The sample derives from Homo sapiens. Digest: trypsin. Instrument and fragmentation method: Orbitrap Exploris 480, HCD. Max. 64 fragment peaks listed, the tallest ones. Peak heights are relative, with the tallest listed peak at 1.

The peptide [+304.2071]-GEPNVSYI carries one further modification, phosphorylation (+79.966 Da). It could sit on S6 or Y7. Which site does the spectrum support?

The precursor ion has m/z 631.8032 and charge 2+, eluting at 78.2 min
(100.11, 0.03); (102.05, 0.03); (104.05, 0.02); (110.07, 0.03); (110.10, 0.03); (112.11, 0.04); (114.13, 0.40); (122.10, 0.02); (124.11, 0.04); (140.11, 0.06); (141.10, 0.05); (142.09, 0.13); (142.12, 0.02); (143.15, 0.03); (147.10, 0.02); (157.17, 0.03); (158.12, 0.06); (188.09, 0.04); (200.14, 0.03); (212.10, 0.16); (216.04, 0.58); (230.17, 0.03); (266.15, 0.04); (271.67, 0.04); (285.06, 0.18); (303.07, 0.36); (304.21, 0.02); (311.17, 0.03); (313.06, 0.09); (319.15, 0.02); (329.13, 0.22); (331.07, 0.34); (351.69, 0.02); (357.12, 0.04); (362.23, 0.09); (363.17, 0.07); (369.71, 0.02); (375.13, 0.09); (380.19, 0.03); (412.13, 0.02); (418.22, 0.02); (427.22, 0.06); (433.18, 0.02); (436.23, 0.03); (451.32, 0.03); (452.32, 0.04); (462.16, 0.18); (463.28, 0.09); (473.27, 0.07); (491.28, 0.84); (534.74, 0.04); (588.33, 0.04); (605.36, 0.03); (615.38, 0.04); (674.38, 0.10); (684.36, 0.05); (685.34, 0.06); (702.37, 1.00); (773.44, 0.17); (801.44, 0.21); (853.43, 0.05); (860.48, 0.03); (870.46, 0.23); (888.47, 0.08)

Site = Y7; peptide = [+304.2071]-GEPNVSY[+79.9663]I. Agreement with y2 at 375.13 and b6 at 888.47 is found for Y7 but not for S6.

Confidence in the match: very strong, 99%
Ions assigned: 102.05: Imm-E, 212.10: internal PN, 216.04: Imm-Y(ph), 303.07: internal SY[+79.9663]-CO, 311.17: internal PNV, 313.06: internal SY[+79.9663]-H2O, 331.07: internal SY[+79.9663], 357.12: y2-H2O, 362.23: b1, 375.13: y2, 462.16: y3, 463.28: a2, 473.27: b2-H2O, 491.28: b2, 588.33: b3, 674.38: a4, 684.36: b4-H2O, 685.34: b4-NH3, 702.37: b4, 773.44: a5, 801.44: b5, 860.48: a6, 870.46: b6-H2O, 888.47: b6